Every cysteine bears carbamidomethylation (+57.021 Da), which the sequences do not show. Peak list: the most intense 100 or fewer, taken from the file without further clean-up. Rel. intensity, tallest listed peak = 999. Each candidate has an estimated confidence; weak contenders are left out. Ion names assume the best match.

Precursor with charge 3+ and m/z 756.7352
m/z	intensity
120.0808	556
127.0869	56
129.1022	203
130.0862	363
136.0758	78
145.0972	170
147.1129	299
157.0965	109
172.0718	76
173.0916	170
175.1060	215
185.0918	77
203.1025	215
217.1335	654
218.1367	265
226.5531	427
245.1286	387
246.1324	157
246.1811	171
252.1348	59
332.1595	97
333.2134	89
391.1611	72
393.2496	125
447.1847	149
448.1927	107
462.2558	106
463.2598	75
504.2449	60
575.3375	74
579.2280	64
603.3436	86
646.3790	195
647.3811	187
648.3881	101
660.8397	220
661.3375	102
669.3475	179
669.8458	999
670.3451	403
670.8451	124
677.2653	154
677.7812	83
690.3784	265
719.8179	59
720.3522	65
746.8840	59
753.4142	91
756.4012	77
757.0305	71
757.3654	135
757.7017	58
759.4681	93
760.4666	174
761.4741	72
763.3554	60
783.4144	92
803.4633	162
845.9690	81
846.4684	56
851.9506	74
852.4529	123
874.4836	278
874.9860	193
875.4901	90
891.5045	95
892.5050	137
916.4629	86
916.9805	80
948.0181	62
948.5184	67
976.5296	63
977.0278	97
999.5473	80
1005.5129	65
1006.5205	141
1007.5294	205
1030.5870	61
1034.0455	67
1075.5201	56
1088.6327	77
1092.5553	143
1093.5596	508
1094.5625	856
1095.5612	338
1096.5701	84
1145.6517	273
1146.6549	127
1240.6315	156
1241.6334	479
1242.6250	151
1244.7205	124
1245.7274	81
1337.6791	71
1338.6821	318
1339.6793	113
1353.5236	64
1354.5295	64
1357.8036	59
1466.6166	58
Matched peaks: Imm-F at 120.0808, y1-H2O at 129.1022, y1-NH3 at 130.0862, y1 at 147.1129, a2 at 175.1060, b2-H2O at 185.0918, b2 at 203.1025, y2 at 246.1811, internal GGFE at 391.1611, y3 at 393.2496, y15^2 at 845.9690, y15^2+i at 846.4684, y16^2 at 874.4836, y16^2+i at 874.9860, y16^2+2i at 875.4901, y17^2 at 948.0181, y17^2+i at 948.5184, y18^2 at 976.5296, y18^2+i at 977.0278, y9 at 1088.6327, y10 at 1145.6517, y10+i at 1146.6549, y11 at 1244.7205, y11+i at 1245.7274, y12 at 1357.8036
Match: TTNGFGGFEIVGPKEEIVFVK - 0.99
Modified residues: none; Formula: C106H162N24O31; Precursor mass error: -0.0 ppm; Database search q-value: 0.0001; Protein: CRISPR-associated protein, Cmr1 family (Ferpe_1537, H9UDL2); Species: Fervidobacterium pennivorans; Measured neutral mass: 2267.184 Da; Stretches of unproven order: G7-E9, P13-V18

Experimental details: The sample analysed here came from Fervidobacterium pennivorans DSM 9078. Experimental condition: strain: DSM 9078; genome: CP003260. The peptides come from proteins digested with trypsin. Note that the instrument was Orbitrap Exploris 480.